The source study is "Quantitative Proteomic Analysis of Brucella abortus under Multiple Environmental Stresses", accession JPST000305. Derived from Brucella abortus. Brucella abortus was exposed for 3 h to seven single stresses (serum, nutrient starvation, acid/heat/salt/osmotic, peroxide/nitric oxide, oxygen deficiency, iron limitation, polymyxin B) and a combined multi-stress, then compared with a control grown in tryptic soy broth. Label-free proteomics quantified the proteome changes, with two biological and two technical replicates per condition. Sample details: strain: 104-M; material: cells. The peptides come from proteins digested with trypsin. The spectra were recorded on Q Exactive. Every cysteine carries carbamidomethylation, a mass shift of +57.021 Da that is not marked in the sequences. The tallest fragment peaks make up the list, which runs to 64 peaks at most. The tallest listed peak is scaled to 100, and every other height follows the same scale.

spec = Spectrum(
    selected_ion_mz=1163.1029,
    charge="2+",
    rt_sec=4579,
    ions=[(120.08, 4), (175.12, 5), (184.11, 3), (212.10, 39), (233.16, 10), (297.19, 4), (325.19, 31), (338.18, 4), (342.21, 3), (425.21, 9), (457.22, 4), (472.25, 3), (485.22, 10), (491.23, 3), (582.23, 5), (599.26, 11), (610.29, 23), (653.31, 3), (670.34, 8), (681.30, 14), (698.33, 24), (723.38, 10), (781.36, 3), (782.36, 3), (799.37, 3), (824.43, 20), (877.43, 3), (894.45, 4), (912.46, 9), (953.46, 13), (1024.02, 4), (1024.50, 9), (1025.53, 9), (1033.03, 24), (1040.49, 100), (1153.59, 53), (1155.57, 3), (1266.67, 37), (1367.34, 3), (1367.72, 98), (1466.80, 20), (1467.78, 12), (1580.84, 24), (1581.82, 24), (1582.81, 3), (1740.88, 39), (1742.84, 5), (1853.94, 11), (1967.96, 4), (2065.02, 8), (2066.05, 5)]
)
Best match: FLPNLCNVTLISETLGQSYR, firm, 99%
Mods: only the fixed ones | Chemical formula: C103H165N27O32S | Calculated monoisotopic mass: 2324.1835 Da | Error: +3.3 ppm | Backbone bonds with an ion: 17 of 19 | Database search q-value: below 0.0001 | Protein: Large ribosomal subunit protein bL28 (rpmB, Q57AP2) | Protein positions: 29-48 | Residues the ladder does not order: F1-L2, G16-Q17
Fragment matches: imm F at 120.08 | y1 at 175.12 | internal PN-CO at 184.11 | internal PN at 212.10 | a2 at 233.16 | internal LPN at 325.19 | y2 at 338.18 | y3 at 425.21 | b4 at 472.25 | internal PNLC at 485.22 | internal PNLCN at 599.26 | y5 at 610.29 | internal PNLCNV at 698.33 | y6 at 723.38 | y7 at 824.43 | y8 at 953.46 | y18-H2O(2+) at 1024.02 | y18-NH3(2+) at 1024.50 | y18(2+) at 1033.03 | y9 at 1040.49 | y10 at 1153.59 | b10-NH3 at 1155.57 | y11 at 1266.67 | y12 at 1367.72 | y13 at 1466.80 | y14 at 1580.84 | y15 at 1740.88 | y16 at 1853.94 | y17 at 1967.96 | y18 at 2065.02